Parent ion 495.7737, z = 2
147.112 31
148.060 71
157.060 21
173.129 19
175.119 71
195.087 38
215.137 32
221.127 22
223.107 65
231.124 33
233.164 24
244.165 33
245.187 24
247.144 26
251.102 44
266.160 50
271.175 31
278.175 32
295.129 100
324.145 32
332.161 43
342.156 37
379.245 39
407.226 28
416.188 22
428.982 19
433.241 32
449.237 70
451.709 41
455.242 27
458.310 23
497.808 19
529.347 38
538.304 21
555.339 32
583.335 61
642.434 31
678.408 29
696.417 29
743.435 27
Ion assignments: 148.060 = y1 +E, 295.129 = y2 +F, 266.160 = b2 +KH, 583.335 = b5 +GFL, 696.417 = b6 +I, 678.408 = b6-18, 555.339 = a5, 342.156 = internal HGF, 455.242 = internal HGFL
Peptide: KHGFLIFE
Certainty: probable
Modified residues: none; Calculated mass: 989.5335 Da; Error: -0.6 ppm; Source protein: Orotidine 5'-phosphate decarboxylase (MMYC01_201197, A0A175VS03); Residues: 92-99; Organism: Madurella mycetomatis; Precursor neutral mass: 989.533 Da; Specificity: one end was not made by the enzyme; Order not shown by the fragments: K1-H2, G3-L5

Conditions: Organism of origin: Madurella mycetomatis. Conditions of this sample: strain: MM55; material: mycelia; treatment: iron limitation; time: 7 days; medium: iron-deplete yeast nitrogen base with glucose and glutamine, pH 6.5; extract: SDS lysate, FASP tryptic digest. Proteins were digested with trypsin. Mass spectrometer Q Exactive, fragmentation HCD.